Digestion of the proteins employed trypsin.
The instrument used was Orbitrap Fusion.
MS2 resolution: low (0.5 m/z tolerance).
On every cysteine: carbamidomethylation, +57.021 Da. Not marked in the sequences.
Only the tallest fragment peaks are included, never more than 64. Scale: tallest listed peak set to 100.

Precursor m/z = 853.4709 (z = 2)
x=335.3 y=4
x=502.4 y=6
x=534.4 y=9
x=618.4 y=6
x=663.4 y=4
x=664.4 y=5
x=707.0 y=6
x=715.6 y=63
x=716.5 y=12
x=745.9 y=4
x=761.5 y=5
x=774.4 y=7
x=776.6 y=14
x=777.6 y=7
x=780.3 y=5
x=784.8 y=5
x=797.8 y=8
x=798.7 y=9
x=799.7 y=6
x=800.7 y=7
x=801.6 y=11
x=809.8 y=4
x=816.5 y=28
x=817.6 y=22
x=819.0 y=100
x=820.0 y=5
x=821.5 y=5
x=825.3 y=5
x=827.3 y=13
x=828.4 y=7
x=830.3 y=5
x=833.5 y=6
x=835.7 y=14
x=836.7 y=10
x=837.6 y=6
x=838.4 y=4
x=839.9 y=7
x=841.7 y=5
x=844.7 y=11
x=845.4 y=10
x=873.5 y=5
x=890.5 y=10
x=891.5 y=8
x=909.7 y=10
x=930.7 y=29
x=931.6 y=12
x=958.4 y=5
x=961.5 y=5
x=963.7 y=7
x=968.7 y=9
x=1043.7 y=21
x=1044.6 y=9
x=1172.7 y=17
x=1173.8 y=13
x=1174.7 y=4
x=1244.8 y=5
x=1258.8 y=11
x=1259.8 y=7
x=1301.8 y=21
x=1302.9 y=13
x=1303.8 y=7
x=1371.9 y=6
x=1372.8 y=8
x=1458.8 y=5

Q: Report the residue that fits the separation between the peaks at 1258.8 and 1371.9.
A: It works out to 113.1, which fits leucine or isoleucine (L/I) (residue mass 113.1).

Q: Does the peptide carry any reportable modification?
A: No, there is none to report.

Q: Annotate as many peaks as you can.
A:
m/z 335.3: y3 +STK
m/z 618.4: y6 +GII
m/z 816.5: y8 +PT
m/z 930.7: y9 +N
m/z 1043.7: y10 +I
m/z 1172.7: y11 +E
m/z 1301.8: y12 +E
m/z 715.6: y13++ +K
m/z 534.4: b4
m/z 663.4: b5 +E
m/z 776.6: b6 +I
m/z 890.5: b7 +N
m/z 1258.8: b11
m/z 1371.9: b12 +I
m/z 1458.8: b13 +S
m/z 873.5: b7-NH3
m/z 844.7: precursor-H2O++
m/z 777.6: b6 isotope
m/z 931.6: y9 isotope
m/z 1044.6: y10 isotope
m/z 1173.8: y11 isotope
m/z 1259.8: b11 isotope
m/z 1302.9: y12 isotope

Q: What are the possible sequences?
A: {"YLKEEINPTGIISTK": "very high"}

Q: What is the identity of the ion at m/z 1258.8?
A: The ion b11 accounts for m/z 1258.8: the first 11 residues (YLKEEINPTGI), charge 1+.

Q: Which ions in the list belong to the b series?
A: b4, b5, b6, b7, b11, b12 and b13.

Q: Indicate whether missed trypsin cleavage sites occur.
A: Count: 1. Location: after K3.